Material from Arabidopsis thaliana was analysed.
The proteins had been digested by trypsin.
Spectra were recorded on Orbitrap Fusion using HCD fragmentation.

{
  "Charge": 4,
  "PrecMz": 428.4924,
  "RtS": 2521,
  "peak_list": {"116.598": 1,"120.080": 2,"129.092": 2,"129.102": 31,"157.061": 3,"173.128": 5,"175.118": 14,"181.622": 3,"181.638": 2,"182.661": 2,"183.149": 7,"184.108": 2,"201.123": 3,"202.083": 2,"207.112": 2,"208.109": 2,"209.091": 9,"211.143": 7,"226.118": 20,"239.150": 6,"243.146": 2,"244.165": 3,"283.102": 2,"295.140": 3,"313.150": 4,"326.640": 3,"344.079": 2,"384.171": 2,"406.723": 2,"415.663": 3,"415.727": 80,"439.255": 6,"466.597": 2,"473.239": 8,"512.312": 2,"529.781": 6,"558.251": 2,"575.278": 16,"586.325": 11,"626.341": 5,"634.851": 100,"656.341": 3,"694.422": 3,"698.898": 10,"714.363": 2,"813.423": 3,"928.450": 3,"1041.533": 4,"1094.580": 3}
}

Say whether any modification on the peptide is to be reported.
No, there is none to report.

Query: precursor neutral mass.
1709.940 Da, which is the difference m/z − 1.00728 multiplied by 4.

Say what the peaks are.
y1 (175.118), y5 (575.278), y7^2+ (415.727), y8^2+ (473.239), y9^2+ (529.781), y10^2+ (586.325), y11^2+ (634.851), y12^2+ (698.898), b2 (201.123), y5-17 (558.251), y7-17 (813.423), y7-18^2+ (406.723), y8-17 (928.450), y9-17 (1041.533), y11-17^2+ (626.341), a2 (173.128), int PL-28 (183.149), int SN (202.083), int PL (211.143), int NK (243.146), int PLLD (439.255), int PLLDVR (694.422)

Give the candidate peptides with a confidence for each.
LSNKPLLDVRPSSER
Match confidence: very strong
Other candidates: -

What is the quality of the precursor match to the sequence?
The deviation from the calculated m/z of 428.4929 is -1.1 ppm.

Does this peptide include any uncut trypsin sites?
Missed cleavages: none.